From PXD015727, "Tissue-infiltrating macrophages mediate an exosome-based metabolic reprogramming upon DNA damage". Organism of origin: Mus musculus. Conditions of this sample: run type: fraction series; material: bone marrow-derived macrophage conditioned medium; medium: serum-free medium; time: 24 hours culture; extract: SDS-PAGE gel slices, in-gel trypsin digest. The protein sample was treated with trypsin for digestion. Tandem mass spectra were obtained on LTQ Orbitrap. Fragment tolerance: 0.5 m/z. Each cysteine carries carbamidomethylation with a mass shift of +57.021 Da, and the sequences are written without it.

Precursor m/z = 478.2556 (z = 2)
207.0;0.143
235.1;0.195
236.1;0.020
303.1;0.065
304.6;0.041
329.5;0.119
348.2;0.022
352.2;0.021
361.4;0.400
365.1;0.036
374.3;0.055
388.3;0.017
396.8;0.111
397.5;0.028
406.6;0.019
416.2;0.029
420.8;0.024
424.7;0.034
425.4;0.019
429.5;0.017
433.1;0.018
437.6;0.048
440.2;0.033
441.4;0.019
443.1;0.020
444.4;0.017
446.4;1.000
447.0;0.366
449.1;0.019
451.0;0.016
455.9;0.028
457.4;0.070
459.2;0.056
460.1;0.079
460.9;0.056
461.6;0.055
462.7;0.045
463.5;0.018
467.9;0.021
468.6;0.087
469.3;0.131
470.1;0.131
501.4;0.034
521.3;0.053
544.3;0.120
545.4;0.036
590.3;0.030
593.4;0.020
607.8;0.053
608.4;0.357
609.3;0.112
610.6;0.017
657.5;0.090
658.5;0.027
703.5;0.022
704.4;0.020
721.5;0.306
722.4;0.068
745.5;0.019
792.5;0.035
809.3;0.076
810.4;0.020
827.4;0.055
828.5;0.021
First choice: YAISM(+15.99)ARK
Confidence: secure
Chemical formula: C41H70N12O12S
Calculated mass: 954.4957 Da
Precursor error: +1.0 ppm
Share of listed intensity explained: 41%
Bonds covered: 7 of 7
Order taken from the database: none
Annotation:
207.0;0.143 (a2)
235.1;0.195 (b2)
236.1;0.020 (unassigned)
303.1;0.065 (y2)
304.6;0.041 (unassigned)
329.5;0.119 (unassigned)
348.2;0.022 (b3)
352.2;0.021 (unassigned)
361.4;0.400 (y6^2)
365.1;0.036 (unassigned)
374.3;0.055 (y3)
388.3;0.017 (unassigned)
396.8;0.111 (y7^2)
397.5;0.028 (unassigned)
406.6;0.019 (unassigned)
416.2;0.029 (unassigned)
420.8;0.024 (unassigned)
424.7;0.034 (unassigned)
425.4;0.019 (unassigned)
429.5;0.017 (unassigned)
433.1;0.018 (unassigned)
437.6;0.048 (unassigned)
440.2;0.033 (unassigned)
441.4;0.019 (unassigned)
443.1;0.020 (unassigned)
444.4;0.017 (unassigned)
446.4;1.000 (unassigned)
447.0;0.366 (unassigned)
449.1;0.019 (unassigned)
451.0;0.016 (unassigned)
455.9;0.028 (unassigned)
457.4;0.070 (unassigned)
459.2;0.056 (unassigned)
460.1;0.079 (unassigned)
460.9;0.056 (unassigned)
461.6;0.055 (unassigned)
462.7;0.045 (unassigned)
463.5;0.018 (unassigned)
467.9;0.021 (unassigned)
468.6;0.087 (unassigned)
469.3;0.131 (p-H2O^2)
470.1;0.131 (unassigned)
501.4;0.034 (unassigned)
521.3;0.053 (y4)
544.3;0.120 (unassigned)
545.4;0.036 (unassigned)
590.3;0.030 (y5-H2O)
593.4;0.020 (unassigned)
607.8;0.053 (unassigned)
608.4;0.357 (y5)
609.3;0.112 (y5+i)
610.6;0.017 (unassigned)
657.5;0.090 (unassigned)
658.5;0.027 (unassigned)
703.5;0.022 (y6-H2O)
704.4;0.020 (unassigned)
721.5;0.306 (y6)
722.4;0.068 (y6+i)
745.5;0.019 (unassigned)
792.5;0.035 (unassigned)
809.3;0.076 (b7)
810.4;0.020 (b7+i)
827.4;0.055 (unassigned)
828.5;0.021 (unassigned)